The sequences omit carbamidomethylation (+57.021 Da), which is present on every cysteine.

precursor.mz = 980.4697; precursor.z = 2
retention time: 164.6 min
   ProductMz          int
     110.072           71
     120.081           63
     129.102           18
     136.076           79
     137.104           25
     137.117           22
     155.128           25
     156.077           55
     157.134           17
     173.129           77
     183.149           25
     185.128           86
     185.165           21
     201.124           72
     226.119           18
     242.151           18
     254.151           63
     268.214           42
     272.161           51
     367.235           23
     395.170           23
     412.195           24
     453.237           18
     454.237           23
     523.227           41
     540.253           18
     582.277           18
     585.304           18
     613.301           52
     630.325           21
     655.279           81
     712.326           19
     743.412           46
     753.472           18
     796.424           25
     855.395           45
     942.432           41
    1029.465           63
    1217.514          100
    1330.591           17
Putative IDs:
1. LASLMNLGMSSSLN(deam)QQGAH (confidence 0.95)
Modified residues: deamidation on N14
Calculated monoisotopic mass: 1958.9190 Da
Error: +3.0 ppm
Matched intensity: 69%
Bonds covered: 11 of 18
Protein: Matrin-3 (MATR3, P43243)
Organism: Homo sapiens
Measured neutral mass: 1958.925 Da
Order taken from the database: L1-A2, L4-N6, G8-M9, S12-L13, Q16-A18
Fragment matches: 1217.514 y12 | 185.128 b2 | 655.279 y6 | 173.129 int. SL-CO | 201.124 int. SL | 110.072 immonium H | 1029.465 y10 | 254.151 b3-H2O | 156.077 y1 | 613.301 b6-NH3 | 272.161 b3 | 743.412 b7 | 855.395 y8 | 523.227 y5-NH3 | 942.432 y9 | 412.195 y4 | 395.170 y4-NH3 | 367.235 b4-H2O | 630.325 b6 | 540.253 y5 | 1330.591 y13 | 157.134 a2

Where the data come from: This sample is of Homo sapiens origin. Recorded for this sample: material: formalin-fixed paraffin-embedded tumor tissue; clinical group: diffuse large B-cell lymphoma; mixed: patient tumor and super-SILAC cell line standard; extract: tryptic peptides, strong anion exchange fractionation. Fragment ions were generated by HCD.